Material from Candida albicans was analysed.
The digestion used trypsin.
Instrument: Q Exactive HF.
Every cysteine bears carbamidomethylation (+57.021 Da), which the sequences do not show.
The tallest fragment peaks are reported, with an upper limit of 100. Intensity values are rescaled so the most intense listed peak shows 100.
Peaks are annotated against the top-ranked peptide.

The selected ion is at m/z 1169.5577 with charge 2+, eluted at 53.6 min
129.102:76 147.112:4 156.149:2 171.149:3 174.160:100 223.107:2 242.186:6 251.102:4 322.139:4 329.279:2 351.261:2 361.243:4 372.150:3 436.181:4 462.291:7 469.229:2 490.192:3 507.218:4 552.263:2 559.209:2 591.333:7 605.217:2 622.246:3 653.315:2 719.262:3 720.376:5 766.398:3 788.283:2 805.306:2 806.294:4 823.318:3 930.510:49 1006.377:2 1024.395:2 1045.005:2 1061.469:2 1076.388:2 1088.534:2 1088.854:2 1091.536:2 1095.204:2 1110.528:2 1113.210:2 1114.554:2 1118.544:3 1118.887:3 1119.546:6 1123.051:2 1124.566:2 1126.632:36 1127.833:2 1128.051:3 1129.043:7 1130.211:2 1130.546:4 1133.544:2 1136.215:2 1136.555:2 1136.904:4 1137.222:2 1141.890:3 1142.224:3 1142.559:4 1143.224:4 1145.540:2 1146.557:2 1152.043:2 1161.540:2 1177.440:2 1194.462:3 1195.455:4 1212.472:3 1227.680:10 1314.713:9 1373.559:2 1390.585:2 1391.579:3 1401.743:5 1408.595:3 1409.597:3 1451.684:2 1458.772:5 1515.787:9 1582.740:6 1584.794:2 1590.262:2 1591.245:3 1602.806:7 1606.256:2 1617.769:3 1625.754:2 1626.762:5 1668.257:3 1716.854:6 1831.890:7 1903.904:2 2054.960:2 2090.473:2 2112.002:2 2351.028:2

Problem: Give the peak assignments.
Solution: 147.112: y1; 361.243: y3; 462.291: y4; 591.333: y5; 720.376: y6; 930.510: y8; 1126.632: y10; 1227.680: y11; 1314.713: y12; 1401.743: y13; 1458.772: y14; 1515.787: y15; 1602.806: y16; 1716.854: y17; 1831.890: y18; 251.102: b2; 322.139: b3; 436.181: b4; 507.218: b5; 622.246: b6; 823.318: b8; 1024.395: b11; 1212.472: b13; 1408.595: b15; 129.102: y1-18; 242.186: y2-18; 1584.794: y16-18; 490.192: b5-17; 605.217: b6-17; 719.262: b7-17; 805.306: b8-18; 806.294: b8-17; 1006.377: b11-18; 1194.462: b13-18; 1195.455: b13-17; 1390.585: b15-18; 1391.579: b15-17; 223.107: a2; 372.150: internal-ANAD; 469.229: internal-PLEE; 1409.597: b15 M+1

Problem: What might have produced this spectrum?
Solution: SYANADNSGGSSTPVPLEETTIK, confident

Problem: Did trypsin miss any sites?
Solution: None were missed.

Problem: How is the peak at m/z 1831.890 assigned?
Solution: That peak, m/z 1831.890, is y18: the last 18 residues (DNSGGSSTPVPLEETTIK), charge 1+.

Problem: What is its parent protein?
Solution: Probable circularly permuted 1,3-beta-glucanase TOS1 (TOS1, A0A1D8PJA8), residues 264 to 286.